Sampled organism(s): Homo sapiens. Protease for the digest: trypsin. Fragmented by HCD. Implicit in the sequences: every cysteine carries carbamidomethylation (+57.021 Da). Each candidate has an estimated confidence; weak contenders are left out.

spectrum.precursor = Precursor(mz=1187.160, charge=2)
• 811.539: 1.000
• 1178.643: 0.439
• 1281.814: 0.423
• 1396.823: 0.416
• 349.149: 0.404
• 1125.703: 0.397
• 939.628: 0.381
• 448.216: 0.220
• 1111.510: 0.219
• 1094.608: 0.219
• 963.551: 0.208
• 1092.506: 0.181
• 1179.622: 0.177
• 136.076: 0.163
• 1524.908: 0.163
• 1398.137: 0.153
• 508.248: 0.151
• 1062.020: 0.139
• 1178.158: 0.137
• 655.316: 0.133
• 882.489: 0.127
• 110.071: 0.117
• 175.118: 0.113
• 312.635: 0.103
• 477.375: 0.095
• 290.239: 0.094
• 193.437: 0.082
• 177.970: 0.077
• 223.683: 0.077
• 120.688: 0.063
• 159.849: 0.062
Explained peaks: 175.118: y1; 811.539: y7; 939.628: y8; 1125.703: y9; 1281.814: y11; 1396.823: y12; 1524.908: y13; 963.551: y16^2; 1094.608: y18^2; 349.149: b3; 448.216: b4; 1092.506: b9; 1178.158: parent-H2O^2; 1178.643: parent-NH3^2; 136.076: Y immonium
First choice: NAYVWSQKDGVWKPTLVILR [high]
Modified residues: none; Explained intensity: 72%; Bonds covered: 10 of 19; Species: Homo sapiens; Order not shown by the fragments: N1-A2, W5-Q7, G10-V11, P14-L19